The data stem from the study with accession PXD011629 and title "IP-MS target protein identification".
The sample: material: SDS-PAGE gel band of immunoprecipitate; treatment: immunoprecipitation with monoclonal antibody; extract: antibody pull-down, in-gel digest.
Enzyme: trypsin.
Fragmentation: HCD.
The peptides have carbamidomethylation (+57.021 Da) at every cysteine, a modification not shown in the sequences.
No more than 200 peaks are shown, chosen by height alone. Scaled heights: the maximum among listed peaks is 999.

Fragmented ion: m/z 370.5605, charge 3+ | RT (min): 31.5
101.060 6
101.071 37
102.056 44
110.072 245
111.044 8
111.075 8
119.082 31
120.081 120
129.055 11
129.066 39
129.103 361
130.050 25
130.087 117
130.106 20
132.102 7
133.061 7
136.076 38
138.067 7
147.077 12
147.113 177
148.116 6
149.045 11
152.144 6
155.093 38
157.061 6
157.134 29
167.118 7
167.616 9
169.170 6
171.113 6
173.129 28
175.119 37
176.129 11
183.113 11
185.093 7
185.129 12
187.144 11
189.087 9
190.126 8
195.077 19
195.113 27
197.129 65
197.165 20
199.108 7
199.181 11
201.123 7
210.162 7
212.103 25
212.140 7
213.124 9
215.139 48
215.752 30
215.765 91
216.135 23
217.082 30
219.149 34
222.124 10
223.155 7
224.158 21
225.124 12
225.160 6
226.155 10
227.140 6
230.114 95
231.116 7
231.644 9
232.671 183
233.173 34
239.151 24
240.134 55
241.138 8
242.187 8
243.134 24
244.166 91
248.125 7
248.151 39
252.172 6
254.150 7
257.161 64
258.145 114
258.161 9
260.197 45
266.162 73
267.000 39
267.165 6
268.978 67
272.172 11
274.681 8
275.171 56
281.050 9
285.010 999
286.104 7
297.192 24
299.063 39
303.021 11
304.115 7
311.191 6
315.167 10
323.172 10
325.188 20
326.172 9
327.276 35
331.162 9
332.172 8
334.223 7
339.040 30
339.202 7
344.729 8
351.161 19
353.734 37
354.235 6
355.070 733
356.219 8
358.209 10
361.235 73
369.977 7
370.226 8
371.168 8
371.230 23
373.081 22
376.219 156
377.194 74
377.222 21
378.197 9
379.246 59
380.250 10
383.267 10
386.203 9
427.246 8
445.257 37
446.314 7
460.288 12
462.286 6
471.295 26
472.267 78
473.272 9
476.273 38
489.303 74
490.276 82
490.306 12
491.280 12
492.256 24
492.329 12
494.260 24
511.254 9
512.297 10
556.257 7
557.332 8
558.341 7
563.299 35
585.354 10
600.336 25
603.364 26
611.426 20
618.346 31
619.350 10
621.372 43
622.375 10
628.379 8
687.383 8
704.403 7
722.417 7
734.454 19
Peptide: HKLLELTQK - 99%
Calculated mass: 1108.6604 Da; Mass error: -0.7 ppm; Share of listed intensity explained: 31%; Cleavages seen: 7 of 8; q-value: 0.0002; Protein match: Transport and Golgi organization protein 1 homolog (MIA3, Q5JRA6); Order taken from the database: H1-K2
Explained peaks:
101.071  immonium Q
102.056  immonium E
110.072  immonium H
111.075  immonium H M+1
129.103  y1-H2O
130.087  y1-NH3
130.106  y1-H2O M+1
147.113  y1
148.116  y1 M+1
190.126  b3 2+
248.151  b2-H2O
257.161  y2-H2O
258.145  y2-NH3
266.162  b2
267.165  b2 M+1
275.171  y2
311.191  b5 2+
356.219  internal-LLE
358.209  y3-H2O
361.235  b3-H2O
376.219  y3
377.222  y3 M+1
379.246  b3
380.250  b3 M+1
471.295  y4-H2O
489.303  y4
490.306  y4 M+1
492.329  b4
600.336  y5-H2O
603.364  b5-H2O
618.346  y5
619.350  y5 M+1
621.372  b5
622.375  b5 M+1
734.454  b6